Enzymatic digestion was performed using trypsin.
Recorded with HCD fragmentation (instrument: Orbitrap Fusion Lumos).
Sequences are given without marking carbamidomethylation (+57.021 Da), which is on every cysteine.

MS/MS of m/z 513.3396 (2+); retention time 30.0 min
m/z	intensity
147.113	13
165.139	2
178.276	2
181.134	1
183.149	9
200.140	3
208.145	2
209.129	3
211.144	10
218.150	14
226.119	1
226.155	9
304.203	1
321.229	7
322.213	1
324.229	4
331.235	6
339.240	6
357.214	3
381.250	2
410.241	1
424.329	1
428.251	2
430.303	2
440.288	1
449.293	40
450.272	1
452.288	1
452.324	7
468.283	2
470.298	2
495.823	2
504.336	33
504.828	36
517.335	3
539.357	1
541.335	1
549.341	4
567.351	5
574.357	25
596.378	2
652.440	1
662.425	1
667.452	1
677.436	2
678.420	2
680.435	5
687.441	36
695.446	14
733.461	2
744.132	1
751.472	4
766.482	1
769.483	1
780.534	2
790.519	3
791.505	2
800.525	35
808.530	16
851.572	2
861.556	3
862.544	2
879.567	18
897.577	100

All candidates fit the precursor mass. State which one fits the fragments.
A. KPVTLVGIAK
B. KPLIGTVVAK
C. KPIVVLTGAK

Option B: KPLIGTVVAK.

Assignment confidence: 99%
Fragment ions: y1 = 147.113, y2 = 218.150, y5 = 517.335, y6 = 574.357, y7 = 687.441, y8 = 800.525, y9 = 897.577, y9^2 = 449.293, b2 = 226.155, b3 = 339.240, b4 = 452.324, b8 = 808.530, b9 = 879.567, b9^2 = 440.288, y2-H2O = 200.140, b2-H2O = 208.145, b2-NH3 = 209.129, b3-H2O = 321.229, b3-NH3 = 322.213, b8-H2O = 790.519, b8-NH3 = 791.505, b9-H2O = 861.556, b9-NH3 = 862.544, a4 = 424.329, a8 = 780.534, a9 = 851.572, precursor-H2O^2 = 504.336, precursor-NH3^2 = 504.828, int PL-CO = 183.149, int PL = 211.144, int PLI = 324.229, int GTVV = 357.214, int PLIG = 381.250